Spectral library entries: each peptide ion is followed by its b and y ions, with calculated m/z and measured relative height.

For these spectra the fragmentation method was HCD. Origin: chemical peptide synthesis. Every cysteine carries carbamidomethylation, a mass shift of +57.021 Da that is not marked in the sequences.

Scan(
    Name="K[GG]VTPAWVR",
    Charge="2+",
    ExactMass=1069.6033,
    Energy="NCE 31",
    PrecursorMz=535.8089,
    peakList=[(175.119,12,"y1"),(274.187,11,"y2"),(342.214,16,"b2"),(443.261,16,"b3"),(460.267,2,"y3"),(531.304,3,"y4"),(628.357,56,"y5"),(729.404,100,"y6"),(797.430,2,"b6"),(828.473,24,"y7")]
)

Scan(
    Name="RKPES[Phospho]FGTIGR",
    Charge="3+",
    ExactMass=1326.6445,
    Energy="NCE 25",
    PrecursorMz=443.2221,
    peakList=[(143.105,1,"b2++"),(175.119,7,"y1"),(223.640,3,"y4++"),(232.140,18,"y2"),(256.153,7,"b4++"),(285.203,8,"b2"),(325.685,3,"y6++"),(339.652,7,"b5++"),(345.224,32,"y3"),(441.697,1,"b7++"),(446.272,45,"y4"),(492.221,2,"b8++"),(503.294,100,"y5"),(511.299,20,"b4"),(522.232,8,"y9++"),(577.274,2,"b10++"),(650.362,29,"y6"),(817.360,1,"y7")]
)

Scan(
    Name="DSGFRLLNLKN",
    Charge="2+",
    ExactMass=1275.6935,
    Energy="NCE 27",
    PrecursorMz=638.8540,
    peakList=[(133.061,11,"y1"),(203.066,4,"b2"),(260.088,1,"b3"),(261.156,34,"y2"),(374.240,9,"y3"),(395.216,1,"b7++"),(452.238,11,"b8++"),(488.283,8,"y4"),(508.780,7,"b9++"),(537.825,3,"y9++"),(563.257,5,"b5"),(572.827,18,"b10++"),(581.341,40,"y10++"),(601.367,2,"y5"),(676.341,7,"b6"),(714.451,2,"y6"),(789.425,25,"b7"),(903.468,43,"b8"),(1016.552,100,"b9"),(1144.647,5,"b10")]
)

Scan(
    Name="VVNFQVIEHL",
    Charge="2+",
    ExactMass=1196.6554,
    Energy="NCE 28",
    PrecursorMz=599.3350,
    peakList=[(132.102,39,"y1"),(199.144,93,"b2"),(269.161,28,"y2"),(313.187,39,"b3"),(398.203,22,"y3"),(460.255,10,"b4"),(500.267,11,"y8++"),(511.287,44,"y4"),(588.314,8,"b5"),(610.356,48,"y5"),(738.414,35,"y6"),(885.483,34,"y7"),(999.526,100,"y8"),(1098.594,10,"y9")]
)

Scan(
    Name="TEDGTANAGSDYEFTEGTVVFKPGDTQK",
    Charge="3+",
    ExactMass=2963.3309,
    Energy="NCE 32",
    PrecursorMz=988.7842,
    peakList=[(147.113,5,"y1"),(231.098,21,"b2"),(275.171,2,"y2"),(346.124,10,"b3"),(376.219,17,"y3"),(403.146,4,"b4"),(491.246,3,"y4"),(504.194,3,"b5"),(510.280,2,"y9++"),(548.267,4,"y5"),(559.814,2,"y10++"),(575.231,4,"b6"),(610.338,1,"y11++"),(638.848,3,"y12++"),(645.320,100,"y6"),(689.274,3,"b7"),(703.370,4,"y13++"),(753.894,4,"y14++"),(760.311,7,"b8"),(773.415,26,"y7"),(827.428,6,"y15++"),(891.949,4,"y16++"),(920.484,31,"y8"),(973.481,6,"y17++"),(1019.552,27,"y9"),(1030.994,4,"y18++"),(1074.510,5,"y19++"),(1103.021,16,"y20++"),(1118.620,12,"y10"),(1138.540,11,"y21++"),(1195.561,7,"y22++"),(1219.668,6,"y11"),(1231.079,5,"y23++"),(1276.690,20,"y12"),(1281.603,2,"y24++"),(1310.114,1,"y25++"),(1311.497,2,"b13"),(1405.732,9,"y13"),(1506.780,11,"y14"),(1653.848,6,"y15"),(1782.891,1,"y16")]
)

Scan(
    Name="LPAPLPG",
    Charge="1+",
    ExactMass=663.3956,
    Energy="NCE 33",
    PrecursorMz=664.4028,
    peakList=[(173.092,100,"y2"),(211.144,35,"b2"),(282.181,21,"b3"),(286.176,4,"y3"),(379.234,51,"b4"),(383.229,26,"y4"),(454.266,5,"y5"),(492.318,36,"b5"),(551.319,10,"y6")]
)

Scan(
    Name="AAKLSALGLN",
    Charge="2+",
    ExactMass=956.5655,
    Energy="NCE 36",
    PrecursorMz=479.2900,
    peakList=[(133.061,100,"y1"),(143.081,3,"b2"),(246.145,7,"y2"),(271.176,3,"b3"),(303.166,2,"y3"),(384.261,10,"b4"),(471.293,4,"b5"),(542.330,13,"b6"),(655.414,4,"b7"),(712.435,20,"b8"),(815.499,1,"y8"),(825.519,2,"b9")]
)

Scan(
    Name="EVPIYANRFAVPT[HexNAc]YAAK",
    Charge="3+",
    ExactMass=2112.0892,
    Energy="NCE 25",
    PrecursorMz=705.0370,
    peakList=[(218.150,2,"y2"),(229.118,20,"b2"),(427.219,8,"y6++"),(581.306,2,"b10++"),(720.878,5,"y11++"),(756.396,20,"y12++"),(837.928,76,"y13++"),(853.430,31,"y6"),(894.470,15,"y14++"),(942.996,93,"y15++"),(943.500,100,"b8"),(952.499,3,"y7"),(1260.674,3,"b11")]
)

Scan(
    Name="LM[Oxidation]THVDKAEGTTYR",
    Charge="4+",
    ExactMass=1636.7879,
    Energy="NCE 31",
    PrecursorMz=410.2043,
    peakList=[(175.119,36,"y1"),(261.127,10,"b2"),(338.182,64,"y2"),(421.215,13,"b7++"),(426.214,58,"y11+++"),(439.230,100,"y3"),(459.897,23,"y12+++"),(463.241,24,"y8++"),(499.233,12,"b4"),(508.909,35,"y13+++"),(520.754,29,"y9++"),(540.278,37,"y4"),(570.288,47,"y10++"),(597.299,100,"y5"),(598.302,35,"b5"),(638.818,41,"y11++"),(726.342,52,"y6"),(797.379,37,"y7")]
)